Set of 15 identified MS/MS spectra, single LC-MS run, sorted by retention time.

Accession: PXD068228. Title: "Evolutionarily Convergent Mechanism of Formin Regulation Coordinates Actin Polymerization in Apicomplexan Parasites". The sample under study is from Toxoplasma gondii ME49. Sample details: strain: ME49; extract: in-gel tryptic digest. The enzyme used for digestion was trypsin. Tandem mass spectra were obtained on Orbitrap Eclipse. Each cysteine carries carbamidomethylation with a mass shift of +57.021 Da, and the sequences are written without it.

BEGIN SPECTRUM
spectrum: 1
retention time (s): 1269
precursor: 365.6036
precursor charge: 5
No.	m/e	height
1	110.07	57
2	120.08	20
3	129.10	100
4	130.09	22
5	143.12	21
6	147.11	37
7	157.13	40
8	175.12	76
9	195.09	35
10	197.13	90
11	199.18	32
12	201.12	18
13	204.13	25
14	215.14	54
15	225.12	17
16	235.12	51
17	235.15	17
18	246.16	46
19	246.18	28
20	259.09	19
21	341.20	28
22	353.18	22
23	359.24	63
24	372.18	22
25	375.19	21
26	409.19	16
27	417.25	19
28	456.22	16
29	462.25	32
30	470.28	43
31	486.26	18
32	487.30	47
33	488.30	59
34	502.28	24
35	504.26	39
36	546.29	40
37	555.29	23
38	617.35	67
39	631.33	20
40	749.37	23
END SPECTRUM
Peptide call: TKPHLNIGTIGHVDHGK (90%)
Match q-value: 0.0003
From protein: Elongation factor Tu (TGME49_262380, A0A125YJ84)
Residues whose order the peaks leave open: T1-I10, G11-H12
Assigned peaks:
110.07	immonium H
129.10	y_1-H2O
130.09	y_1-NH3
147.11	y_1
204.13	y_2
341.20	y_3
375.19	y_7++
456.22	y_4
555.29	y_5
749.37	y_7

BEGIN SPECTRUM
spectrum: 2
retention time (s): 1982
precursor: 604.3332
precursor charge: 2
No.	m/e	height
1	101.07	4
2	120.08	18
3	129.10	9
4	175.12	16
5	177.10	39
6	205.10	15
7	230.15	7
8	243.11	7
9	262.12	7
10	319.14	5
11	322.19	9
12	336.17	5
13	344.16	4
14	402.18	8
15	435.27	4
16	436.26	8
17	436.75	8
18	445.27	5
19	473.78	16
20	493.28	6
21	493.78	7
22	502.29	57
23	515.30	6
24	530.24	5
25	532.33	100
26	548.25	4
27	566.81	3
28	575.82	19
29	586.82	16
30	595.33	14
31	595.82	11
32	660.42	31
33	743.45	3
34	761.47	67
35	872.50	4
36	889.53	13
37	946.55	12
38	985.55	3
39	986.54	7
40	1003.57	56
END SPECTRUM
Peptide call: GFGGQTKPIFR (99%)
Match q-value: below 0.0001
From protein: Ribosomal protein RPL44 (RPL44, A0A125YNY1)
Residues whose order the peaks leave open: none
Assigned peaks:
101.07	immonium Q
120.08	immonium F
175.12	y_1
177.10	a_2
205.10	b_2
230.15	internal TK
243.11	internal GGQ
262.12	b_3
319.14	b_4
322.19	y_2
344.16	internal GGQT
435.27	y_3
436.26	y_7-H2O++
436.75	y_7-NH3++
445.27	y_7++
473.78	y_8++
493.28	y_9-H2O++
493.78	y_9-NH3++
502.29	y_9++
515.30	y_4-NH3
530.24	b_6-H2O
532.33	y_4
548.25	b_6
566.81	y_10-H2O++
575.82	y_10++
595.33	prec-H2O++
595.82	prec-NH3++
660.42	y_5
761.47	y_6
872.50	y_7-NH3
889.53	y_7
946.55	y_8
985.55	y_9-H2O
986.54	y_9-NH3
1003.57	y_9

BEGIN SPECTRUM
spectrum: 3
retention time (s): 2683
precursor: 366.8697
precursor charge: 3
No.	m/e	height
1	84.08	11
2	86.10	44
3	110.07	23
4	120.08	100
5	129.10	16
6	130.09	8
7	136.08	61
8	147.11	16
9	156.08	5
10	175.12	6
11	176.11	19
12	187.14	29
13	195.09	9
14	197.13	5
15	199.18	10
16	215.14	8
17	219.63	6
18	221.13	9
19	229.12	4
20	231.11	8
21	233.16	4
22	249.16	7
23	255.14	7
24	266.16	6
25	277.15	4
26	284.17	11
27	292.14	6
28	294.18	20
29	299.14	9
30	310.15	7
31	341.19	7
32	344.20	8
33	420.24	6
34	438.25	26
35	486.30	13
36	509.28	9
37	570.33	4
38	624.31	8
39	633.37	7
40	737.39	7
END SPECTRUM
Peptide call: FTLLDAPGHK (99%)
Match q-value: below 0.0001
From protein: Elongation factor Tu, putative (TGME49_320570, A0A125YXC9)
Residues whose order the peaks leave open: F1-L3
Assigned peaks:
84.08	immonium K-NH3
86.10	immonium L/I
110.07	immonium H
120.08	immonium F
129.10	y_1-H2O
130.09	y_1-NH3
147.11	y_1
187.14	internal TL-CO
195.09	internal GH
197.13	internal TL-H2O
215.14	internal TL
219.63	y_4++
221.13	a_2
229.12	internal LD
231.11	b_2-H2O
255.14	y_5++
266.16	y_2-H2O
284.17	y_2
292.14	internal PGH
341.19	y_3
344.20	b_3-H2O
420.24	y_4-H2O
438.25	y_4
509.28	y_5
624.31	y_6
737.39	y_7

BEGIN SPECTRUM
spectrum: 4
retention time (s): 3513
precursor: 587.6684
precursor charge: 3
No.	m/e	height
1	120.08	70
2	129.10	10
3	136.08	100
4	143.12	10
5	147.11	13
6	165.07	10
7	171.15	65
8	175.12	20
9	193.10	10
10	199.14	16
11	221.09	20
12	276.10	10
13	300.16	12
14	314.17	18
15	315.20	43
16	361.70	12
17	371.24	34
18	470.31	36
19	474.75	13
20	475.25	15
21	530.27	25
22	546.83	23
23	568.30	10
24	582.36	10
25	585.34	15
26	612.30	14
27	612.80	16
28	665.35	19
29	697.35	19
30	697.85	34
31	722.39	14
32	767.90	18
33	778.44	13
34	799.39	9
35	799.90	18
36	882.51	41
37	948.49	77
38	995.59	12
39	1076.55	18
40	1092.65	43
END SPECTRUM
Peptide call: VVDALGNPIDGKGPIPAK (90%)
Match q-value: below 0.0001
From protein: ATP synthase subunit alpha (TGME49_204400, S8F8X7)
Residues whose order the peaks leave open: A4-N7, D10-I15, P16-A17
Assigned peaks:
129.10	y_1-H2O
147.11	y_1
171.15	a_2
199.14	b_2
314.17	b_3
315.20	y_3
546.83	y_11++
882.51	y_9
995.59	y_10
1092.65	y_11

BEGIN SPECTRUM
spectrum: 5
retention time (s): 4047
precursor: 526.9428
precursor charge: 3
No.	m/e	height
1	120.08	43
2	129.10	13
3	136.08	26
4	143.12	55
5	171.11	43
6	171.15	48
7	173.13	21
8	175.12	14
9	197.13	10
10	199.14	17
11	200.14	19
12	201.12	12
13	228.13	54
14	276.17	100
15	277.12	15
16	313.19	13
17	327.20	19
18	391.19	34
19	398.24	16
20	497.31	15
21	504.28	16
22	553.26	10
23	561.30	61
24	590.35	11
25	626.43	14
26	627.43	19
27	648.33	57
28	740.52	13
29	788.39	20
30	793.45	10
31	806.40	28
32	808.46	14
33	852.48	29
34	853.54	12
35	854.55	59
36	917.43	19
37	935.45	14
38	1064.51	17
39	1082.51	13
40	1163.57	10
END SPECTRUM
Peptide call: AVVQVFEGTSGIDTR (99%)
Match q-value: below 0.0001
From protein: Vacuolar proton pump subunit B (TGME49_219800, A0A125YPJ1)
Residues whose order the peaks leave open: A1-V2, V3-Q4, G8-T9
Assigned peaks:
120.08	immonium F
143.12	a_2
171.11	b_2
171.15	internal VV-CO
175.12	y_1
199.14	internal VV
200.14	internal VQ-CO
228.13	internal VQ
276.17	y_2
277.12	internal FE
327.20	internal VVQ
391.19	y_3
398.24	b_4
497.31	b_5
504.28	y_4
561.30	y_5
648.33	y_6
788.39	y_8-H2O
806.40	y_8
917.43	y_9-H2O
935.45	y_9
1064.51	y_10-H2O
1082.51	y_10
1163.57	y_11-H2O

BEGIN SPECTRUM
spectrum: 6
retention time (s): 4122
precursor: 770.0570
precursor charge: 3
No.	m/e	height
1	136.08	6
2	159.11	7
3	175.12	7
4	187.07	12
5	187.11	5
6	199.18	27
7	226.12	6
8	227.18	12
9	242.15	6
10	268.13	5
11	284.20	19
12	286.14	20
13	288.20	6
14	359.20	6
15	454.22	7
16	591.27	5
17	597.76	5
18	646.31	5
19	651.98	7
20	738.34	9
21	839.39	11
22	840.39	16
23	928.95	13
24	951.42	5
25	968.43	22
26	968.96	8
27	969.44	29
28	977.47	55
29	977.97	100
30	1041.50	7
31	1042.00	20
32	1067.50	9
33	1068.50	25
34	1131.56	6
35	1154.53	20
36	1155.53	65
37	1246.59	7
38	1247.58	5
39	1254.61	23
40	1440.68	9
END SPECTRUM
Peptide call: LIGAPPGYVGHDEGGQLTEEIR (90%)
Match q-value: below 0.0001
From protein: Heat shock protein 101, putative (TGME49_257990, S8GLC5)
Residues whose order the peaks leave open: P6-V9, G10-H11, E13-E20
Assigned peaks:
136.08	immonium Y
175.12	y_1
199.18	a_2
226.12	internal GAP
227.18	b_2
242.15	internal IGA
284.20	b_3
288.20	y_2
928.95	y_17++
968.96	y_18-NH3++
977.47	y_18++
977.97	y_18++ iso1
1041.50	y_20++
1131.56	y_10
1246.59	y_11
1440.68	y_13
Further peaks fit a co-eluting peptide: EGVVSVETFADETR [z=2] - b_2 187.07, b_3 286.14, y_5 591.27, y_6 738.34, y_7 839.39, y_8 968.43, y_9 1067.50, y_10 1154.53

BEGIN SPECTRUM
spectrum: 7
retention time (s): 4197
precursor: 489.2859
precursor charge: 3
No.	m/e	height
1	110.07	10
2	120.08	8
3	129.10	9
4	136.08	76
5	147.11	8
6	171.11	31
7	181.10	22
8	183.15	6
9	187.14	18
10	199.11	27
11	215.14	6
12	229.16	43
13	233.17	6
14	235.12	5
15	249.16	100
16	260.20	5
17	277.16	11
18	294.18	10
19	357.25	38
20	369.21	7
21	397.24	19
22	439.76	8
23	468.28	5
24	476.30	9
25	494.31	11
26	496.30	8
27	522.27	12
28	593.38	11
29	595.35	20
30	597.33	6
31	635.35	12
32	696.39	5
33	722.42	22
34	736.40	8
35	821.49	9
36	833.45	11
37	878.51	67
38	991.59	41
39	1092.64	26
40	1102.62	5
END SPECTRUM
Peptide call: YIPTLGVEVHPLK (99%)
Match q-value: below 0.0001
From protein: GTP-binding nuclear protein (TGME49_248340, A0A125YV46)
Residues whose order the peaks leave open: Y1-I2
Assigned peaks:
110.07	immonium H
129.10	y_1-H2O
136.08	immonium Y
147.11	y_1
171.11	internal LG
181.10	internal PT-H2O
187.14	internal TL-CO
199.11	internal PT
215.14	internal TL
235.12	internal HP
249.16	a_2
260.20	y_2
277.16	b_2
357.25	y_3
369.21	internal PTLG
397.24	y_11+++
439.76	y_8++
468.28	internal PTLGV
476.30	y_4-H2O
494.31	y_4
496.30	y_9++
593.38	y_5
595.35	y_11++
597.33	internal PTLGVE
722.42	y_6
821.49	y_7
878.51	y_8
991.59	y_9
1092.64	y_10

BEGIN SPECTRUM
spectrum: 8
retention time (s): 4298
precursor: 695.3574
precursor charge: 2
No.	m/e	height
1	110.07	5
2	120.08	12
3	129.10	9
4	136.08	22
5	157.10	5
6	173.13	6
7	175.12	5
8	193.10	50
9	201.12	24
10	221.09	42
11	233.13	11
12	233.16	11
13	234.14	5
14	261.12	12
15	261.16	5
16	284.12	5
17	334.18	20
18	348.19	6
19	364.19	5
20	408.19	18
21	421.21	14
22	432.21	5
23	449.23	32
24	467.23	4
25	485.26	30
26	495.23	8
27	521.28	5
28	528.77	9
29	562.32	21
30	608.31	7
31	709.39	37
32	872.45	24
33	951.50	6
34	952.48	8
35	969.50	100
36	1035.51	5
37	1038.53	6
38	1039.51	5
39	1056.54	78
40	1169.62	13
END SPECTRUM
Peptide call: GYISPYFITNSK (99%)
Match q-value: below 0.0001
From protein: Heat shock protein HSP60 (HSP60, A0A125YNH2)
Residues whose order the peaks leave open: G1-Y2, T9-N10, S11-K12
Assigned peaks:
120.08	immonium F
129.10	y_1-H2O
136.08	immonium Y
173.13	internal IS-CO
193.10	a_2
201.12	internal IS
221.09	b_2
233.13	internal PY-CO
234.14	y_2
261.12	internal PY
334.18	b_3
408.19	internal PYF
421.21	b_4
432.21	y_4-NH3
449.23	y_4
485.26	y_8++
495.23	internal SPYF
521.28	internal PYFI
528.77	y_9++
562.32	y_5
709.39	y_6
872.45	y_7
951.50	y_8-H2O
952.48	y_8-NH3
969.50	y_8
1038.53	y_9-H2O
1039.51	y_9-NH3
1056.54	y_9
1169.62	y_10

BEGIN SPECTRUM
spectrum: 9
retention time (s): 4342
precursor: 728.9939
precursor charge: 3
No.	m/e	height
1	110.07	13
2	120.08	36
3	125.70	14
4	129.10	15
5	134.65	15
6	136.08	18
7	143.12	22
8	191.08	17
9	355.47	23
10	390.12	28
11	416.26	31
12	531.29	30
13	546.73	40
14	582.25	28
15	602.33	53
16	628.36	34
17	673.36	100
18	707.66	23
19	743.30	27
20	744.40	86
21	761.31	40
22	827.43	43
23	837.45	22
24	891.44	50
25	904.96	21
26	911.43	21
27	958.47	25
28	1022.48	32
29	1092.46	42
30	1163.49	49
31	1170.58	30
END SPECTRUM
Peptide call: ADRDESSPYAAMM(ox)AAADVAAR (85%)
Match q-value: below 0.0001
From protein: Ribosomal protein RPS14 (RPS14, A0A125YXW1)
Residues whose order the peaks leave open: A1-S7, P8-A10, V18-R21
Assigned peaks:
136.08	immonium Y
416.26	y_4
531.29	y_5
546.73	b_10++
582.25	b_11++
602.33	y_6
673.36	y_7
707.66	prec-CH4SO+++
743.30	b_7-H2O
744.40	y_8
761.31	b_7
891.44	y_9
1022.48	y_10
1092.46	b_10
1163.49	b_11

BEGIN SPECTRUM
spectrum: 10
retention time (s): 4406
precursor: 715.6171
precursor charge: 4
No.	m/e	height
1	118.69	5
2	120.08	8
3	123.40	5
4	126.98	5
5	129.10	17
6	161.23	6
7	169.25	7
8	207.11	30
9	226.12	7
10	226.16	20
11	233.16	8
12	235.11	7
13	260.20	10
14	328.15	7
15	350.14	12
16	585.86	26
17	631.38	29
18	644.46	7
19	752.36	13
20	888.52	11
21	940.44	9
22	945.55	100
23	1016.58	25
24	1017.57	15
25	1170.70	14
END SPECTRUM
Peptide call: SFDVNKPGEEATNLQGGVAGGSISQGVLK (90%)
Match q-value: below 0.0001
From protein: protein-synthesizing GTPase (TGME49_235970, A0A125YRD3)
Residues whose order the peaks leave open: S1-F2, V4-V18, G21-I23, S24-V27, L28-K29
Assigned peaks:
120.08	immonium F
129.10	y_1-H2O
207.11	a_2
226.16	internal KP
235.11	b_2
260.20	y_2
350.14	b_3
631.38	y_6
888.52	y_9
945.55	y_10
1016.58	y_11

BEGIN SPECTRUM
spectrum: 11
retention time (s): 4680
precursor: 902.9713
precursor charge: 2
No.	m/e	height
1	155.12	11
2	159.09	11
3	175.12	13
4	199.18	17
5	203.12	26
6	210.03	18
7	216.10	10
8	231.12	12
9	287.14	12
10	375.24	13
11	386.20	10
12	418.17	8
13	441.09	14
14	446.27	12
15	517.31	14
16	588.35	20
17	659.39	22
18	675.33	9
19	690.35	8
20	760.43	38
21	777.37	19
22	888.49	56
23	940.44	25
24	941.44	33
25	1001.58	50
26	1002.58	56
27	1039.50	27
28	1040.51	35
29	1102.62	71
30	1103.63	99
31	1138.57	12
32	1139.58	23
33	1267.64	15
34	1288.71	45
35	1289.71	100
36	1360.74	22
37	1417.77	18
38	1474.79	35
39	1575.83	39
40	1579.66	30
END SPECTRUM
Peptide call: VMTGGAWTLQTAAAATVR (99%)
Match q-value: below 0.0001
From protein: Ribosomal protein RPL37A (RPL37A, A0A125YTT4)
Residues whose order the peaks leave open: V1-M2, T3-A6, T16-V17
Assigned peaks:
159.09	immonium W
175.12	y_1
203.12	a_2
216.10	internal TGG
231.12	b_2
287.14	internal TGGA
375.24	y_3
446.27	y_4
517.31	y_5
588.35	y_6
659.39	y_7
760.43	y_8
888.49	y_9
1001.58	y_10
1002.58	y_10 iso1
1102.62	y_11
1288.71	y_12

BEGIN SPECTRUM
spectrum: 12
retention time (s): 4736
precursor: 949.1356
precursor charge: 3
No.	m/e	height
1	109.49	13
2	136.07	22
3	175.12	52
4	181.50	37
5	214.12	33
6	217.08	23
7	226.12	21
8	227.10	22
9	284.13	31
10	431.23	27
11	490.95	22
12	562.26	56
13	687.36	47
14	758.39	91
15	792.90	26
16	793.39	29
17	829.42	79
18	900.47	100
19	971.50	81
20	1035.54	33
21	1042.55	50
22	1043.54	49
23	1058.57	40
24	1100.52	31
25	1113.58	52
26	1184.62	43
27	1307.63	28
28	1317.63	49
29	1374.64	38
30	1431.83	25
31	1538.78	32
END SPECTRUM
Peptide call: VNYNAPVLYGTDPEGAAAAAAAAQQQQR (90%)
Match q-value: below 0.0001
From protein: ATP-binding cassette sub-family F member 1 (TGME49_318710, A0A125YVQ4)
Residues whose order the peaks leave open: V1-N2, Y3-A5, P6-V7, L8-D12, P13-A16
Assigned peaks:
136.07	immonium Y
175.12	y_1
214.12	b_2
217.08	internal TD
227.10	internal PE
284.13	internal PEG
431.23	y_3
562.26	b_5
687.36	y_5
758.39	b_7
829.42	y_7
900.47	y_8
971.50	y_9
1042.55	y_10
1113.58	y_11
1184.62	y_12
1307.63	b_12
1538.78	y_16

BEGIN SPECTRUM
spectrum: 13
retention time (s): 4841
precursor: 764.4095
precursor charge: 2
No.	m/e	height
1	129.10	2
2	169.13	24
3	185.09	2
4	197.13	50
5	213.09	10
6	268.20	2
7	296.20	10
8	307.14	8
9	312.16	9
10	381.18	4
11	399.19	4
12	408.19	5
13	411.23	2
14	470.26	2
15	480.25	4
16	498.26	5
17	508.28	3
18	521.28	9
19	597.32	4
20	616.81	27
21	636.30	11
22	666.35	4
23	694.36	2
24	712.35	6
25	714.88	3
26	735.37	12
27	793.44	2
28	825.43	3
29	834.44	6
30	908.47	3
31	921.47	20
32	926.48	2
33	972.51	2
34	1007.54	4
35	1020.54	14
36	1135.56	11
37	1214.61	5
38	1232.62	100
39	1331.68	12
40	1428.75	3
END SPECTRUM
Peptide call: VPVPDVSVVDLTCK (99%)
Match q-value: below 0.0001
From protein: Glyceraldehyde-3-phosphate dehydrogenase (GAPDH1, A0A125YJ40)
Residues whose order the peaks leave open: C13-K14
Assigned peaks:
129.10	y_1-H2O
169.13	a_2
185.09	internal PD-CO
197.13	b_2
213.09	internal PD
268.20	a_3
296.20	b_3
307.14	y_2
312.16	internal VPD
399.19	internal PDVS
408.19	y_3
411.23	internal VPDV
498.26	internal PDVSV
508.28	b_5
521.28	y_4
597.32	internal PDVSVV
616.81	y_11++
636.30	y_5
666.35	y_12++
714.88	y_13++
735.37	y_6
793.44	b_8
834.44	y_7
921.47	y_8
1007.54	b_10
1020.54	y_9
1135.56	y_10
1214.61	y_11-H2O
1232.62	y_11
1331.68	y_12
1428.75	y_13

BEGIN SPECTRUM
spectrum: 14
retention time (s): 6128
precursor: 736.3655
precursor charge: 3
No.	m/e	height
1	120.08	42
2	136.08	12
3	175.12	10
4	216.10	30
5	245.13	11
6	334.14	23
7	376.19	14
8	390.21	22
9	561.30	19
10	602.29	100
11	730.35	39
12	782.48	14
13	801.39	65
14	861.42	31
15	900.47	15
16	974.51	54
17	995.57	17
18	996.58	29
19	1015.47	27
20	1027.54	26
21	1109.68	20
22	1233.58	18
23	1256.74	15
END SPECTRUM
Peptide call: MLVGM(ox)VDVIFADVAQPDQSR (85%)
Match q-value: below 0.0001
From protein: rRNA 2'-O-methyltransferase fibrillarin (TGME49_311430, A0A125YVR6)
Residues whose order the peaks leave open: M1-L2, V3-V8, F10-A11, D12-V13, P16-D17, Q18-S19
Assigned peaks:
120.08	immonium F
175.12	y_1
216.10	internal QS
245.13	b_2
334.14	internal FAD
390.21	y_3
602.29	y_5
730.35	y_6
801.39	y_7
861.42	b_8
974.51	b_9
1015.47	y_9
1233.58	y_11

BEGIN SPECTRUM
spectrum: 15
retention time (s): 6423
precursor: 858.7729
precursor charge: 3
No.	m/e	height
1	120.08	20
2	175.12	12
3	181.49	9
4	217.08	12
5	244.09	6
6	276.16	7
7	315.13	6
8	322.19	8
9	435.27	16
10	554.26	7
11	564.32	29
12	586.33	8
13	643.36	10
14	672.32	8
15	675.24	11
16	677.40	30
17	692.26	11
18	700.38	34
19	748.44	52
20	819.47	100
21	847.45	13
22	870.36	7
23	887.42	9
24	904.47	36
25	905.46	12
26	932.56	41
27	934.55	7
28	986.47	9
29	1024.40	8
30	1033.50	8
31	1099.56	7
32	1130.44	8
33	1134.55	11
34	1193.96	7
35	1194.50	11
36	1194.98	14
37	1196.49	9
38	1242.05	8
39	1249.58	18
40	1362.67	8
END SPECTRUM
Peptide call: SEVEQVTNVLLLDTEGFGGPNVTR (99%)
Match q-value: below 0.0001
From protein: Guanylate-binding protein, N-terminal domain-containing protein (TGME49_304990, A0A125YQM6)
Residues whose order the peaks leave open: S1-E2, V3-V6, T7-N8, P20-V22
Assigned peaks:
120.08	immonium F
175.12	y_1
217.08	b_2
276.16	y_2
586.33	y_5
643.36	y_6
672.32	b_6
700.38	y_7
847.45	y_8
887.42	b_8
904.47	y_9
986.47	b_9
1033.50	y_10
1099.56	b_10
1134.55	y_11
1249.58	y_12
1362.67	y_13